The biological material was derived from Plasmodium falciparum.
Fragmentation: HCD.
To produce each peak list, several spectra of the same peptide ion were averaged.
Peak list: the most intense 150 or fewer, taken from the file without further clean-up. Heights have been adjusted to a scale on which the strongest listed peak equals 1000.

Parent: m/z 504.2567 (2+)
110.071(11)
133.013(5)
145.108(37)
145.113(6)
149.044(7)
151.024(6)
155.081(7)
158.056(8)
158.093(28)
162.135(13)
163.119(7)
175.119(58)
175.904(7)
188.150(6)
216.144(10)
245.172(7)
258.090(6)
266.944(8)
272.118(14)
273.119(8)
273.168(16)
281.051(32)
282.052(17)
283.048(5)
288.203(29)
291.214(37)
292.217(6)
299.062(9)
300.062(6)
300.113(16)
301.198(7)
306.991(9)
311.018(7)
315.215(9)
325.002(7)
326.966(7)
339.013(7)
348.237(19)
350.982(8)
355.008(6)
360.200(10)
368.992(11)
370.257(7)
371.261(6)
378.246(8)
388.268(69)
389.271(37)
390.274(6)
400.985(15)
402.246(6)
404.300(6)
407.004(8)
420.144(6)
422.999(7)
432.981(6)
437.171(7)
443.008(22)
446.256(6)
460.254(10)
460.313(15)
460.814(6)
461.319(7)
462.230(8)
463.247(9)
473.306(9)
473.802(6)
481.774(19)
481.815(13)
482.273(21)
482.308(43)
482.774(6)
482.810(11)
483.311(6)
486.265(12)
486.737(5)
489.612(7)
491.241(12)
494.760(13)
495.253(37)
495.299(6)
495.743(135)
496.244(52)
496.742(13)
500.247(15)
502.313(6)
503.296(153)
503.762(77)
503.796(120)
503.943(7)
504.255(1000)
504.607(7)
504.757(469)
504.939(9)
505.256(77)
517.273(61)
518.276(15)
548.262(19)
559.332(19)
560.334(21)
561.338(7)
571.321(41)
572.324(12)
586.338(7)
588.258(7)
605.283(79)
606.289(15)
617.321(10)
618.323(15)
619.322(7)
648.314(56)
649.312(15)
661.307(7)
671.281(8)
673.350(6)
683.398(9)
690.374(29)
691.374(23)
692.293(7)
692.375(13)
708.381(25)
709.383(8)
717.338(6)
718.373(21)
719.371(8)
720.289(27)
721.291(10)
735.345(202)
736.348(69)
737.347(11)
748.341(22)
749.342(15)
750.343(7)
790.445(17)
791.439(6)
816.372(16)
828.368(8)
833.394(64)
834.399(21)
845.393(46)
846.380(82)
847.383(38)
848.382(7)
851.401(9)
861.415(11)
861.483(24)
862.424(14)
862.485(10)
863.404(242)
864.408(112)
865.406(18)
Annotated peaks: precursor^2 = 504.255 | precursor^2 13C = 504.757 | y7 = 735.345 | precursor-NH3^2 = 495.743 | b5 = 605.283 | precursor^2 13C2 = 505.256 | y7 13C = 736.348 | b7 = 833.394 | y5 = 517.273 | y1 = 175.119 | y6 = 648.314 | precursor-NH3^2 13C = 496.244 | precursor-H2O^2 = 495.253 | tag ion = 145.108 | a6 = 690.374 | y1-NH3 = 158.093 | a6 13C = 691.374 | b6 = 718.373 | b7 13C = 834.399 | b4 = 548.262 | b1 = 273.168 | b7-NH3 = 816.372 | b5 13C = 606.289 | y6 13C = 649.312 | y5-NH3 = 500.247 | y5 13C = 518.276 | a6 13C2 = 692.375 | precursor-NH3^2 13C2 = 496.742 | b3 = 491.241 | y7 13C2 = 737.347 | b2 = 360.200 | y4 = 460.254 | a3 = 463.247 | b6 13C = 719.371 | a1 = 245.172 | b5-NH3 = 588.258 | y7-H2O = 717.338
Candidate peptides:
- [+144.1021]-QSMGGIDR (almost certain)
PTMs: an iTRAQ 4-plex tag on the N-terminus; Molecular formula: C37[13C]3H70N13[15N]O14S; Calculated monoisotopic mass: 1006.4988 Da; Share of listed intensity explained: 56%; Bond coverage: 7 of 7